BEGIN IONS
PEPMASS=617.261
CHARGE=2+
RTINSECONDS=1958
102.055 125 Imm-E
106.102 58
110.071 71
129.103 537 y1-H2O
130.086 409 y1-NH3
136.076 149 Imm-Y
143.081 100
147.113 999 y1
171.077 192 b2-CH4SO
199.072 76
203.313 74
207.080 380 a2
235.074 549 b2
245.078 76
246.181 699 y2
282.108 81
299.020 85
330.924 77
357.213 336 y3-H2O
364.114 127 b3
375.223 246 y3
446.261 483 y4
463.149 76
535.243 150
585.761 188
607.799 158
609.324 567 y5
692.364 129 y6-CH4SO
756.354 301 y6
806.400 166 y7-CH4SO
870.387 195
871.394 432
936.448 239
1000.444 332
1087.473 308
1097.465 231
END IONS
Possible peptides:
  M(ox)SENM(ox)YAEVK (prob. 99%)
Modified residues: oxidation on M1 and oxidation on M5
Formula: C50H80N12O20S2
Calculated monoisotopic mass: 1232.5053 Da
Share of listed intensity explained: 68%
Bond coverage: 8 of 9
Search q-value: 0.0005
Observed mass: 1232.507 Da

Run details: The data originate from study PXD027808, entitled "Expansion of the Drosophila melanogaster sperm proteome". The sample was sourced from Drosophila melanogaster. Recorded for this sample: strain: w1118; material: sperm from seminal vesicles; time: 7 days old; medium: cornmeal medium. Proteins were digested with trypsin. The measurements were made on Q Exactive.